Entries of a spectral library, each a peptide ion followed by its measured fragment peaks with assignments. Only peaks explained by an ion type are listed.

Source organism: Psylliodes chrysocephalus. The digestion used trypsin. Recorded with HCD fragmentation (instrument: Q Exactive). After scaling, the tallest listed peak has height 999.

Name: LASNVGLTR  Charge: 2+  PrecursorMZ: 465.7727
72.08 85 V immonium
86.10 999 L/I immonium
157.13 516 a2
159.08 18 internal AS
175.12 149 y1
185.13 398 b2
197.13 57 internal LT-H2O
202.08 95 internal SN
215.14 52 internal LT
272.16 38 b3
276.17 56 y2
365.20 20 y7-NH3++
389.25 21 y3
400.23 19 y8-H2O++
446.27 370 y4
456.77 21 p-H2O++
457.26 40 p-NH3++
545.34 108 y5
659.38 63 y6
729.39 35 y7-NH3
746.41 309 y7
817.45 104 y8
Chance of being right: 99%

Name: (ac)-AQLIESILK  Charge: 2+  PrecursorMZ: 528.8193
84.05 104 E-H2O immonium
84.08 39 K-NH3 immonium
86.06 81 a1
86.10 311 L/I immonium
101.07 411 Q immonium
114.06 421 b1
129.10 74 y1-H2O
130.09 67 y1-NH3
147.11 158 y1
173.13 14 internal SI-CO
199.18 42 internal LI-CO
201.12 18 internal SI
214.12 92 a2
227.18 59 internal LI
242.11 999 b2
242.19 12 y2-H2O
260.20 174 y2
312.15 73 internal IES-H2O
327.20 52 a3
330.17 81 internal IES
338.17 18 b3-NH3
351.72 44 y6++
355.20 277 b3
373.28 53 y3
443.25 89 internal LIES
460.31 157 y4
463.29 294 y8-H2O++
468.28 66 b4
571.34 46 y5-H2O
589.36 367 y5
702.44 488 y6
815.52 379 y7
926.55 65 y8-NH3
Chance of being right: 99%

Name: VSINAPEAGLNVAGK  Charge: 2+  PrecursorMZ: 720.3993
129.10 73 y1-H2O
147.11 37 y1
158.09 47 internal NA-CO
159.11 43 a2
173.13 60 internal SI-CO
186.09 88 internal NA
187.11 134 b2
201.12 69 internal SI
204.13 82 y2
228.13 148 internal IN
275.17 98 y3
282.18 144 b3-H2O
285.16 84 internal GLN
299.17 77 internal INA
315.17 141 internal SIN
374.24 42 y4
386.20 170 internal SINA
397.21 37 b4-NH3
414.24 83 b4
457.28 53 a5
467.26 72 b5-H2O
468.25 71 b5-NH3
478.26 277 y10++
485.27 147 b5
488.28 82 y5
513.79 44 y11++
582.29 39 internal PEAGLN
658.39 116 y7
729.43 130 y8
858.47 72 y9
938.50 43 y10-NH3
955.52 999 y10
1026.56 181 y11
1140.60 180 y12
Chance of being right: 99%

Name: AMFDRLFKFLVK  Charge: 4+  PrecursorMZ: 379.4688
120.08 972 F immonium
129.10 999 y1-H2O
130.09 526 y1-NH3
147.11 591 y1
175.09 711 a2
203.08 126 b2
233.17 196 internal LF-CO
246.18 322 y2
253.67 34 y4++
261.16 239 internal LF
276.17 32 internal FK
359.26 187 y3
419.20 118 internal FDR
438.26 849 y10+++
481.94 176 y11+++
488.32 72 y4-H2O
506.33 317 y4
525.85 125 y8++
532.29 123 internal FDRL
583.36 351 y9++
634.42 76 y5
647.88 75 y10-H2O++
656.89 484 y10++
Chance of being right: 99%